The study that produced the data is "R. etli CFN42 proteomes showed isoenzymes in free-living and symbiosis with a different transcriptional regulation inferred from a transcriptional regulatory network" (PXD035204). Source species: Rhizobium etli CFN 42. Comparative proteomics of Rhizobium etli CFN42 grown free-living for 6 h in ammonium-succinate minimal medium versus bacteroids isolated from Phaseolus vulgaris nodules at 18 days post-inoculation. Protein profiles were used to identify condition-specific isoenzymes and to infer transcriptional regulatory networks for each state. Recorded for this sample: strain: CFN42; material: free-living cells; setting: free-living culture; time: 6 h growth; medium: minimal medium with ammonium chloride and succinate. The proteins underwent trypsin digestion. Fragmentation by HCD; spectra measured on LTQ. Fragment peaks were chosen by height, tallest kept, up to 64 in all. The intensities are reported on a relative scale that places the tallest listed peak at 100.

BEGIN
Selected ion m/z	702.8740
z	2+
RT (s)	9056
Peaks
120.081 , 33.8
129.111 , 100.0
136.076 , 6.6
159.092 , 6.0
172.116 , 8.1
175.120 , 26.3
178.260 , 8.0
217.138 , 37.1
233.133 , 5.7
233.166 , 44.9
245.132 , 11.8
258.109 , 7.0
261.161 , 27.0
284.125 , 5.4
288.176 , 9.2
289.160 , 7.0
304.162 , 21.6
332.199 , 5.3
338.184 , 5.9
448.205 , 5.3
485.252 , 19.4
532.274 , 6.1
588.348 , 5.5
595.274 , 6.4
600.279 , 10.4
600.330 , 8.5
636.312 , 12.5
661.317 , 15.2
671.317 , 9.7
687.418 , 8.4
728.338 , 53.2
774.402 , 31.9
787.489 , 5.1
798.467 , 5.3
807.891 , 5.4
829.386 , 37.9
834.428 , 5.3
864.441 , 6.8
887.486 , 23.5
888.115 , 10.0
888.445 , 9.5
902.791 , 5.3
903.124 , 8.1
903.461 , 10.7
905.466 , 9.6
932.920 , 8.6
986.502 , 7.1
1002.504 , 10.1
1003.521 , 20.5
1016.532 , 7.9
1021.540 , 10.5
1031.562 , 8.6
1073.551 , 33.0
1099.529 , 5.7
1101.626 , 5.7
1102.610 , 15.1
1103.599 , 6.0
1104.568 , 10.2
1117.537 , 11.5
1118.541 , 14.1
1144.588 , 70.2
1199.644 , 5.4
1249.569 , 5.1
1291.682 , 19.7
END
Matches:
1) FLAGEILEIDER (99%)
PTMs: none | Chemical formula: C63H101N15O21 | Calculated mass: 1403.7296 Da | Matched intensity: 36% | Organism: Rhizobium etli | Measured neutral mass: 1403.733 Da
Annotated peaks: y1 = 175.120 | y2 = 304.162 | y4 = 532.274 | y5 = 661.317 | y6 = 774.402 | y7 = 887.486 | y8 = 1016.532 | y9 = 1073.551 | y10 = 1144.588 | b2 = 261.161 | b3 = 332.199 | a2 = 233.166 | int. AGE = 258.109 | immonium F = 120.081